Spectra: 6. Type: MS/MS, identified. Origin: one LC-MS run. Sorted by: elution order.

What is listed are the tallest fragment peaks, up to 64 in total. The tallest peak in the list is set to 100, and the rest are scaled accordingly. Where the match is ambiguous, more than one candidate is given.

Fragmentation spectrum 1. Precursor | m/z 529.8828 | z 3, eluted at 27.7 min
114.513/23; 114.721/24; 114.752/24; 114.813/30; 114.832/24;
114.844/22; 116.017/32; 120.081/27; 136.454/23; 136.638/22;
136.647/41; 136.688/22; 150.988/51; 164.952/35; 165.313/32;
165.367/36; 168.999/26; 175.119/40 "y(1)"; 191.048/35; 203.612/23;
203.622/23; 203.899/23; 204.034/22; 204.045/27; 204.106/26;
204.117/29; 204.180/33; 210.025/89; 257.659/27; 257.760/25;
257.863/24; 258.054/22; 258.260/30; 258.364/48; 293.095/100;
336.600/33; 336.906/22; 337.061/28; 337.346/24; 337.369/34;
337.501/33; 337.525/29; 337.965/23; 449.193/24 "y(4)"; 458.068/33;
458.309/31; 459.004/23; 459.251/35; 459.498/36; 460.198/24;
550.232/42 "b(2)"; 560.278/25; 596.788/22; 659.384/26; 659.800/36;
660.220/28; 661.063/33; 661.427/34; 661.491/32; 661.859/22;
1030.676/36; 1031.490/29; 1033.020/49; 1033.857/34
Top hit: [TMT6plex]-C[Carbamidomethyl]C[Carbamidomethyl]MENSQGC[Carbamidomethyl]GR, probability 90%
Formula: C55[13C]4H99N20[15N]O22S4
Calculated mass: 1586.6261 Da
Error: +0.3 ppm
Share of listed intensity explained: 5%
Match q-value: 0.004
Protein: Tetraspanin-9 (Tspan9, Q8BJU2)
Organism: Mus musculus
Order taken from the database: C1-C2, M3-Q7, G8-G10

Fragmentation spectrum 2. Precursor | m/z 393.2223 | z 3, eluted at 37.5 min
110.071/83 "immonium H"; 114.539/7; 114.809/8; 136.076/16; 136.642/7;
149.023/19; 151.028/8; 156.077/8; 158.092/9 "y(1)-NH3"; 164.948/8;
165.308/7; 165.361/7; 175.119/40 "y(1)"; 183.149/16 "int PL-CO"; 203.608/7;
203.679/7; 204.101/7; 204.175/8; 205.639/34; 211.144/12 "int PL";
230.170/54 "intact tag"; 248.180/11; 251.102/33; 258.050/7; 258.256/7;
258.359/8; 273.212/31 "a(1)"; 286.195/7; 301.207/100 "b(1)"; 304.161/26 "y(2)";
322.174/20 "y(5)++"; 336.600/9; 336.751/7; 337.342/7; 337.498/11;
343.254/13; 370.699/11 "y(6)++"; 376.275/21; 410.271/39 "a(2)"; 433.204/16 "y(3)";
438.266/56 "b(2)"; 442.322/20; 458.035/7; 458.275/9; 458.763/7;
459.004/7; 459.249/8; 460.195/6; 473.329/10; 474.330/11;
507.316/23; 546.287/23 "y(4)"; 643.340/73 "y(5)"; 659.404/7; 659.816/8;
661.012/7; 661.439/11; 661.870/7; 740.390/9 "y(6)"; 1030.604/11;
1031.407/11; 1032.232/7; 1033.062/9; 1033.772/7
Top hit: [TMT6plex]-AHPPLEER, probability 99%
Formula: C49[13C]4H85N14[15N]O15
Calculated mass: 1176.6454 Da
Error: -0.3 ppm
Share of listed intensity explained: 56%
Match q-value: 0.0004
Protein: Protein N-terminal asparagine amidohydrolase (Ntan1, Q64311)
Organism: Mus musculus
Order taken from the database: none

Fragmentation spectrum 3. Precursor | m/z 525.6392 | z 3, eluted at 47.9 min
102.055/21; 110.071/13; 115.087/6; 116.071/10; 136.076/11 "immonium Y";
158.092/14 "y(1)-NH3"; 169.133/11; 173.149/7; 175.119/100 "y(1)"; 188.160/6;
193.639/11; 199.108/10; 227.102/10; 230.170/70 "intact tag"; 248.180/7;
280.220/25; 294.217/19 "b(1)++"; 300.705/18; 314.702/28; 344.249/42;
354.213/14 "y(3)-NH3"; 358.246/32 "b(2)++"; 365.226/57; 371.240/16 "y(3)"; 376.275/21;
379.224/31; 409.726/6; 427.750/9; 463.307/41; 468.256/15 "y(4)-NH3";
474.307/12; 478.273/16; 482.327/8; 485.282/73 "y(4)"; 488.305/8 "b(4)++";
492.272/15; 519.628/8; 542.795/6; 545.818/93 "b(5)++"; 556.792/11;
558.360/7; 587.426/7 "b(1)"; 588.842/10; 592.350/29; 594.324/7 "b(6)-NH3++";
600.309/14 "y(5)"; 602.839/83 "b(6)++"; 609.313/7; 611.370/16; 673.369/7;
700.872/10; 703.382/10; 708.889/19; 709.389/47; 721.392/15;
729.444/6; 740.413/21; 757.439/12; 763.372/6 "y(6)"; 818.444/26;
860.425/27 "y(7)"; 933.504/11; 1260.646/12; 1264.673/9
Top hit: [TMT6plex]-K[TMT6plex]QPYDNPVR, probability 99%
Formula: C65[13C]8H117N17[15N]2O19
Calculated mass: 1573.8982 Da
Error: -1.6 ppm
Share of listed intensity explained: 45%
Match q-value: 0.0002
Protein: Transmembrane 9 superfamily member 4 (Tm9sf4, Q8BH24)
Organism: Mus musculus
Order taken from the database: P7-V8
Likely interfering peptide: [TMT6plex]-RLEEPEESK[TMT6plex], 3+, precursor 525.63. Ions: 376.275 (y(1)), 463.307 (y(2)), 592.350 (y(3)), 721.392 (y(4)), 757.439 (b(4)), 818.444 (y(5))

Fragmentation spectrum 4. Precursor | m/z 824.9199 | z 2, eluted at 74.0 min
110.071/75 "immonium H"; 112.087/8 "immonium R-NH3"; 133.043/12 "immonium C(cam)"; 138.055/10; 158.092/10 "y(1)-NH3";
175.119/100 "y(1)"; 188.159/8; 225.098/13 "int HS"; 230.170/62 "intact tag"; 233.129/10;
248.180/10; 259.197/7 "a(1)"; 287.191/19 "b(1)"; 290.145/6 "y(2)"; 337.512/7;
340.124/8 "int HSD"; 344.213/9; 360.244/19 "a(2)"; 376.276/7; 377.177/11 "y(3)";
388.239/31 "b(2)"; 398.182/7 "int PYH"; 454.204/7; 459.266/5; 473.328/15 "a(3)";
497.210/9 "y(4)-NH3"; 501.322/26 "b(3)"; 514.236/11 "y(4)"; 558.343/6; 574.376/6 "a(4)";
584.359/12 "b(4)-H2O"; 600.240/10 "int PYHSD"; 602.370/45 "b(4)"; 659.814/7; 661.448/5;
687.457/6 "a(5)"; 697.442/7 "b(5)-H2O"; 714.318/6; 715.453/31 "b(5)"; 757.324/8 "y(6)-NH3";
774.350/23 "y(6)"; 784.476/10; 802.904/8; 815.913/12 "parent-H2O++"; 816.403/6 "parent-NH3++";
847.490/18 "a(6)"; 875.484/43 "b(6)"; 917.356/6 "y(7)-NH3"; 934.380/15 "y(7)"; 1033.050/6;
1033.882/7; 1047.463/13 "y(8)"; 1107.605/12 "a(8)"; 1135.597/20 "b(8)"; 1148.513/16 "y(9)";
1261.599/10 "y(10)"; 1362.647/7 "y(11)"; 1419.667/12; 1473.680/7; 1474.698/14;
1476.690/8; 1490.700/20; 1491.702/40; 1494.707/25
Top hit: [TMT6plex]-GTLTLC[Carbamidomethyl]PYHSDR, probability 99%
Formula: C68[13C]4H114N19[15N]O22S
Calculated mass: 1647.8242 Da
Error: +0.6 ppm
Share of listed intensity explained: 75%
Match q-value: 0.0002
Protein: 26S proteasome non-ATPase regulatory subunit 2 (Psmd2, Q8VDM4)
Organism: Mus musculus
Order taken from the database: P7-Y8

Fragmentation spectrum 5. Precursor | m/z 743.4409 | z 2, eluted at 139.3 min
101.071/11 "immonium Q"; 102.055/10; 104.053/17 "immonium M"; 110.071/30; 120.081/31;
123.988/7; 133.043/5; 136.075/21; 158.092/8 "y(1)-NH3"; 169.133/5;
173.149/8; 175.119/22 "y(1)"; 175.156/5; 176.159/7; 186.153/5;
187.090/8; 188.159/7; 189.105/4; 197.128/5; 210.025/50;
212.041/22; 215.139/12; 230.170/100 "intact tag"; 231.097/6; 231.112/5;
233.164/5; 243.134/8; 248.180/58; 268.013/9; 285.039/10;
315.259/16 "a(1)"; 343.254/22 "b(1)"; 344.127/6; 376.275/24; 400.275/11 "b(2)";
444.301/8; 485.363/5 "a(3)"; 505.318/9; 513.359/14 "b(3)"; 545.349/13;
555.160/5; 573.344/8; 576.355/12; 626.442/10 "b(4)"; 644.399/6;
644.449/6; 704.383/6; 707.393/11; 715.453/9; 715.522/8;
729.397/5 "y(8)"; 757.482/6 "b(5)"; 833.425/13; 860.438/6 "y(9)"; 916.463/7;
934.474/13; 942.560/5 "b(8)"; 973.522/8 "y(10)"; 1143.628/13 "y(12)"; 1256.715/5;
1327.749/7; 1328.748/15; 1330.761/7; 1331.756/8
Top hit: [TMT6plex]-LGLLMGAGAQGLR, probability 99%
Formula: C62[13C]4H117N18[15N]O17S
Calculated mass: 1484.8700 Da
Error: -1.9 ppm
Share of listed intensity explained: 33%
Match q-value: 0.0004
Protein: Anaphase-promoting complex subunit 2 (Anapc2, Q8BZQ7)
Organism: Mus musculus
Order taken from the database: G6-G8, A9-L12

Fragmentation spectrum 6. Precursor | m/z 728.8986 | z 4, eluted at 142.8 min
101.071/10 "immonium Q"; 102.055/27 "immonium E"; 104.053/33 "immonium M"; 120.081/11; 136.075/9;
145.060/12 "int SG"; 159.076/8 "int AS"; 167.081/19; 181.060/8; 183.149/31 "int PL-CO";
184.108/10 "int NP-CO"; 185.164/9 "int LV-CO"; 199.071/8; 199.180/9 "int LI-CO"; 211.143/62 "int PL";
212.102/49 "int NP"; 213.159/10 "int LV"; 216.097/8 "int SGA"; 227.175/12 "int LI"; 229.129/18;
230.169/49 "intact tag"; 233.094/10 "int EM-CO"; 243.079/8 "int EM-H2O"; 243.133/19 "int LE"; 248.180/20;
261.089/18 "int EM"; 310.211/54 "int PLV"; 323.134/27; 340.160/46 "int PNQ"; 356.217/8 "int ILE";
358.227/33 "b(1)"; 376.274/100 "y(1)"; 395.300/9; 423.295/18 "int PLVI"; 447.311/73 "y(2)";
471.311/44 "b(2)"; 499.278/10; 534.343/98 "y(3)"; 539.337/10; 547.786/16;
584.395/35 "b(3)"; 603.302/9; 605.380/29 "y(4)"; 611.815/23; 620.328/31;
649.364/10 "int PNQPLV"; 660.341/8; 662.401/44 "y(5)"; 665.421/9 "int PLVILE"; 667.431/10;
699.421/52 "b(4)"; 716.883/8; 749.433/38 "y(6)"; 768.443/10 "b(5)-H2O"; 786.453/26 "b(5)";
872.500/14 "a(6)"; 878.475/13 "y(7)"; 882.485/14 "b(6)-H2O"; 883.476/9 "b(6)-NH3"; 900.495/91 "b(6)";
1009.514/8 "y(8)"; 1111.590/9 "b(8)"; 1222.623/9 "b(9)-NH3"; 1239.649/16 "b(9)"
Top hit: [TMT6plex]-QLIDSNPNQPLVILEMESGASAK[TMT6plex], probability 99%
Formula: C121[13C]8H216N30[15N]2O41S
Calculated mass: 2911.5731 Da
Error: -2.7 ppm
Share of listed intensity explained: 84%
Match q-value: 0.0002
Protein: Alanine--tRNA ligase, cytoplasmic (Aars1, Q8BGQ7)
Organism: Mus musculus
Order taken from the database: P7-N8, P10-E15

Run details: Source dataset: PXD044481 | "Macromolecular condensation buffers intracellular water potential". Species sampled: Mus musculus. Sample details: material: primary lung fibroblasts; tmt channels: control, hypoosmotic, hyperosmotic, low temperature, high temperature (duplicates) mixed in one run. The digesting enzyme was trypsin. Instrument = Q Exactive; fragmentation = HCD.